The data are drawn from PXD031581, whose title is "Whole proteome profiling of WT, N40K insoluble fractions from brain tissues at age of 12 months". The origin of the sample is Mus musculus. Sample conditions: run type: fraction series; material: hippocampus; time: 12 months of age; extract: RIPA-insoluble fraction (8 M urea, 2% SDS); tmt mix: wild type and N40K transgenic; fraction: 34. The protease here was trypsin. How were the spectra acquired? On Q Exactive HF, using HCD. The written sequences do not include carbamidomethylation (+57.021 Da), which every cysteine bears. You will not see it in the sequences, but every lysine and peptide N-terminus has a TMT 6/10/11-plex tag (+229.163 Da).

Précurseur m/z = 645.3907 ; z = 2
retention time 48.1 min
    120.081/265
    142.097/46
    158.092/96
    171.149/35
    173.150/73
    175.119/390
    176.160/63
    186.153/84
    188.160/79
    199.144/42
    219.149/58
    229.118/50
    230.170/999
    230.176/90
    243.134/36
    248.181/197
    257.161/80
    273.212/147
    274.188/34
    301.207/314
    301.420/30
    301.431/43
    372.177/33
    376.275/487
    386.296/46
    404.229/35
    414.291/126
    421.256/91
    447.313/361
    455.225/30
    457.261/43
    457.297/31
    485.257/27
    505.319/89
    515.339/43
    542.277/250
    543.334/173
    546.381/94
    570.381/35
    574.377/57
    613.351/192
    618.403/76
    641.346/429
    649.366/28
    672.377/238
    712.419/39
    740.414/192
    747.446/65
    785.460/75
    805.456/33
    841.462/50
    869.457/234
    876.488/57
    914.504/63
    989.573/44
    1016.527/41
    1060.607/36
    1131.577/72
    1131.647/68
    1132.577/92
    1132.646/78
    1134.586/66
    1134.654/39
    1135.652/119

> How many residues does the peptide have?
A total of 7 residues.

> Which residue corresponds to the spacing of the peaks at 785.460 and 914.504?
The gap is 129.044, which matches glutamate (E), residue mass 129.043.

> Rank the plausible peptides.
ALEELEK
Estimated confidence: good, 90%
Lower-ranked matches: AIEELEK - speculative, 10%
I/L variants: identical fragment masses.

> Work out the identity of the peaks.
- tag ion, 230.170
- y1, 376.275
- b1, 301.207
- b4, 672.377
- b3, 543.334
- a1, 273.212
- b2, 414.291
- y2, 505.319
- y3, 618.403
- b5, 785.460
- y4, 747.446
- b6, 914.504
- y5, 876.488
- a2, 386.296
- y6, 989.573
- a3, 515.339
- int(LEE), 372.177

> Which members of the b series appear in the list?
b1, b2, b3, b4, b5 and b6.

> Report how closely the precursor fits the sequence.
The theoretical value, m/z 645.3895, yields a relative error of +1.9 ppm.